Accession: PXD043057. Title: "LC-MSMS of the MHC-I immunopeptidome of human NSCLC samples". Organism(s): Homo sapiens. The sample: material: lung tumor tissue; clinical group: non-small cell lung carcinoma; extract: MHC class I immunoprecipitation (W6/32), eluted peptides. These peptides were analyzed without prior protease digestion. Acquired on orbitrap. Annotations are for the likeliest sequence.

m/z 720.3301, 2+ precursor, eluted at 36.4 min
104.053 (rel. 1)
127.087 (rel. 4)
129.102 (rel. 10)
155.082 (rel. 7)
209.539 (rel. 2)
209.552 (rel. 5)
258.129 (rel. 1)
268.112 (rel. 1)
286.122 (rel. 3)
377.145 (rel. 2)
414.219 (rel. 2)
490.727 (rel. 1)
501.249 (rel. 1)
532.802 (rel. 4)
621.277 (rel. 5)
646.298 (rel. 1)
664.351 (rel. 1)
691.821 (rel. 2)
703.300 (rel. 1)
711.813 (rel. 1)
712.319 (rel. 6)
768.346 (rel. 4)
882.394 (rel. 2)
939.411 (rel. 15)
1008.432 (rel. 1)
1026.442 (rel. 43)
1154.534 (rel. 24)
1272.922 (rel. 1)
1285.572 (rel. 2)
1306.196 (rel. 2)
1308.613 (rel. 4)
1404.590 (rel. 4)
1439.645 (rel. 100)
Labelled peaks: 104.053: immonium M, 127.087: a2, 155.082: b2, 258.129: a3, 268.112: b3-H2O, 286.122: b3, 414.219: b4, 501.249: b5, 621.277: y6, 691.821: y13^2+, 711.813: precursor-NH3^2+, 768.346: y7, 882.394: y8, 939.411: y9, 1008.432: y10-H2O, 1026.442: y10, 1154.534: y11, 1285.572: y12, 1439.645: precursor
Peptide: GPMKSGNFGGSRNM (0.99)
Elemental formula: C58H94N20O19S2
Monoisotopic mass: 1438.6446 Da
Precursor mass error: +0.8 ppm
Explained intensity: 84%
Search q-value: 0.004
Source protein: Heterogeneous nuclear ribonucleoproteins A2/B1 (HNRNPA2B1, P22626)
Precursor neutral mass: 1438.646 Da
Order not shown by the fragments: G9-M14